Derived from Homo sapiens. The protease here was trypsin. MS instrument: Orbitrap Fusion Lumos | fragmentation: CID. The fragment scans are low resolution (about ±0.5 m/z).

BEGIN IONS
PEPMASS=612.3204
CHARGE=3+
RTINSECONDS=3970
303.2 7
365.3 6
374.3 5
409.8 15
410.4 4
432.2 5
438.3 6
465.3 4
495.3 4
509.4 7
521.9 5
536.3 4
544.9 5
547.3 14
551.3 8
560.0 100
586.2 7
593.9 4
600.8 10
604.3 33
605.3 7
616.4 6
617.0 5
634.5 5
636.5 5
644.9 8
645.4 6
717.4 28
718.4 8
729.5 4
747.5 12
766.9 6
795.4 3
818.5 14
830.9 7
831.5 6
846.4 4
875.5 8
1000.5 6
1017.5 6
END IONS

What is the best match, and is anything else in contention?
[TMTpro]-ELSLAGNELGDEGAR, 99%

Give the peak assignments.
303.2 -> y(3) +GAR; 432.2 -> y(4) +E; 604.3 -> y(6) +GD; 717.4 -> y(7) +L; 846.4 -> y(8) +E; 1017.5 -> y(10) +GN; 509.4 -> y(10)++; 544.9 -> y(11)++ +A; 634.5 -> b(3) +[TMTpro]-ELS; 747.5 -> b(4) +L; 818.5 -> b(5) +A; 409.8 -> b(5)++; 875.5 -> b(6) +G; 495.3 -> b(7)++ +N; 560.0 -> b(8)++ +E; 766.9 -> b(12)++; 795.4 -> b(13)++ +G; 830.9 -> b(14)++ +A; 586.2 -> y(6)-H2O; 1000.5 -> y(10)-NH3; 729.5 -> b(4)-H2O; 547.3 -> b(2) or y(5); 644.9 -> y(13)++ or b(10)++; 605.3 -> y(6) isotope; 718.4 -> y(7) isotope

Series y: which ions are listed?
y3, y4, y6, y7, y8, y10 and y11.